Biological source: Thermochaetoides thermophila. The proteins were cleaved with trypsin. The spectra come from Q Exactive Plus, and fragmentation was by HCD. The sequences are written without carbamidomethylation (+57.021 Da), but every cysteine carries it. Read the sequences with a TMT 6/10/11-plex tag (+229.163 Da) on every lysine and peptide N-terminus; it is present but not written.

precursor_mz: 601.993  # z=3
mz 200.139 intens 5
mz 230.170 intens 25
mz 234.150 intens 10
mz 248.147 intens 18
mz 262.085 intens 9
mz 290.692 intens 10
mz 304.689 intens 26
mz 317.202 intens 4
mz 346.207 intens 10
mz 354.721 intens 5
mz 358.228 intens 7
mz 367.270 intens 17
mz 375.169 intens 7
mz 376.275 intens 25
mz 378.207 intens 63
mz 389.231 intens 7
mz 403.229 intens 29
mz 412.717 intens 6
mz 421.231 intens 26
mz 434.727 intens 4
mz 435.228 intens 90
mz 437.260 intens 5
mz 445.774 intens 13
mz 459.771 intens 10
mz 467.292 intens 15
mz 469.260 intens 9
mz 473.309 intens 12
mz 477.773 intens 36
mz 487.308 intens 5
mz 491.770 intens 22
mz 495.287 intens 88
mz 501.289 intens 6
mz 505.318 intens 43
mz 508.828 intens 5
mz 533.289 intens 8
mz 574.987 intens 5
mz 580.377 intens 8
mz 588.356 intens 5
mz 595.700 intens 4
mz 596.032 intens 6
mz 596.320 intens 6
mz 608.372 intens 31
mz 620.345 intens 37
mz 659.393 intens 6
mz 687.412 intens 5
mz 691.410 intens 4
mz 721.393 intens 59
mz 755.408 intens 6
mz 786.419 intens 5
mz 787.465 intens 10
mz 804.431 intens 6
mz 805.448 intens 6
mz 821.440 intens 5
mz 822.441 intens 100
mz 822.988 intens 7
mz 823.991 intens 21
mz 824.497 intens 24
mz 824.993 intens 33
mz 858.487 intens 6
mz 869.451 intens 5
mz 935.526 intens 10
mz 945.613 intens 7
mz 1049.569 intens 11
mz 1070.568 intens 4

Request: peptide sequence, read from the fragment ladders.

The precursor, m/z 601.993 with charge state 3+, has neutral mass 1802.957 Da.

From the C-terminus, the y series, with water plus one proton (19.018) as its origin:
y1 376.275: +357.257 = K(+229.16)
y2 505.318: +129.043 = E
y3 620.345: +115.027 = D
y4 721.393: +101.048 = T
y5 822.441: +101.048 = T
y6 935.526: +113.085 = L/I
y7 1049.569: +114.043 = N
Gap between the last y ion and the whole peptide (MH+): 754.40 = a gap (residues unknown)

We read the b series from the N-terminus, starting from a proton (1.007):
b? 358.228: +357.221 = a gap that fits Q, or A + G, after taking off the terminal +229.16 (order open)
b? 495.287: +137.059 = H
b? 608.372: +113.085 = L/I
b? 755.408: +147.036 = M(+15.99)
b? 869.451: +114.043 = N

Result: <gap 357.221>HLM(ox)NLTTDEK, incomplete where a mass is shown. L is written for L/I.

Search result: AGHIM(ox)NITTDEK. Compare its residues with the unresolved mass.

The gap of 357.221 is (tmt)-AG, calculated 357.222.
Whole peptide: calculated 1802.960 Da, measured 1802.957.

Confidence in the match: 0.99
Marked peaks: [(822.441, "y5+"), (435.228, "b6++"), (495.287, "b3+"), (378.207, "b5++"), (721.393, "y4+"), (505.318, "y2+"), (620.345, "y3+"), (608.372, "b4+"), (304.689, "b4++"), (230.170, "cleaved tag"), (376.275, "y1+"), (491.770, "b7++"), (248.147, "b3++"), (467.292, "a3+"), (1049.569, "y7+"), (935.526, "y6+"), (262.085, "internal M(ox)N"), (533.289, "b8-H2O++"), (580.377, "a4+"), (358.228, "b2+"), (375.169, "internal IM(ox)N"), (804.431, "y5-H2O+"), (596.320, "precursor-NH3+++"), (805.448, "b6-CH4SO+"), (755.408, "b5+"), (487.308, "y2-H2O+"), (869.451, "b6+"), (691.410, "b5-CH4SO+")]